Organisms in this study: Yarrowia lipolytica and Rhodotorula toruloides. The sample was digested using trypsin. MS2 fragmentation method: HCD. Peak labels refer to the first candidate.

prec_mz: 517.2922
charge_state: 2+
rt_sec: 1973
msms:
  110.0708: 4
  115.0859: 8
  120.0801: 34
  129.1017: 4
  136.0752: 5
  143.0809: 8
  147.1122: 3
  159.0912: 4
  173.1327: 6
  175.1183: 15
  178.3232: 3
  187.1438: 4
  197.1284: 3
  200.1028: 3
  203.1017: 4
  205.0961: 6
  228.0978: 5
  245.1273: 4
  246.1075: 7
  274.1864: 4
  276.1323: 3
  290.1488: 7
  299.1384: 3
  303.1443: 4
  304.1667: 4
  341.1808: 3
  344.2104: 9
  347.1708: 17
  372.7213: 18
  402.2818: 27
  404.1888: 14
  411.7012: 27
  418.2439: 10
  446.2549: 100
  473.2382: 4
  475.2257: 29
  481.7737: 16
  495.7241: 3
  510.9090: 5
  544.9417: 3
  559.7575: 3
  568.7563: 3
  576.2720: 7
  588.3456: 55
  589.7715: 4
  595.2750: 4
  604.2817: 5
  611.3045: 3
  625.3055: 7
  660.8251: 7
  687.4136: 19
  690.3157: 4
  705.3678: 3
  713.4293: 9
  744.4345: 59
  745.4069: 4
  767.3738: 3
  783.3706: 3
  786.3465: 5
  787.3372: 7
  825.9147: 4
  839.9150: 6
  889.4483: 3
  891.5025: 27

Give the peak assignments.
m/z 147.1122: y1+ +K
m/z 402.2818: y3+ +VR
m/z 588.3456: y5+ +AD
m/z 687.4136: y6+ +V
m/z 344.2104: y6++
m/z 744.4345: y7+ +G
m/z 372.7213: y7++
m/z 891.5025: y8+ +F
m/z 446.2549: y8++
m/z 481.7737: y9++ +A
m/z 143.0809: b2+ +AA
m/z 290.1488: b3+ +F
m/z 347.1708: b4+ +G
m/z 129.1017: y1-H2O+
m/z 115.0859: a2+
m/z 205.0961: internal FG
m/z 276.1323: internal AFG
m/z 304.1667: internal FGV
m/z 120.0801: immonium F

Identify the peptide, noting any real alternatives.
  AAFGVADVRK: secure

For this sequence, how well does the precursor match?
The error is -1.7 ppm, given a calculated m/z of 517.2931.

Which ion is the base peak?
The ion at m/z 446.2549 is y8++, corresponding to the last 8 residues (FGVADVRK), charge 2+.

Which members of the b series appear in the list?
b2, b3 and b4.

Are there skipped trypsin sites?
1 in total, after R9.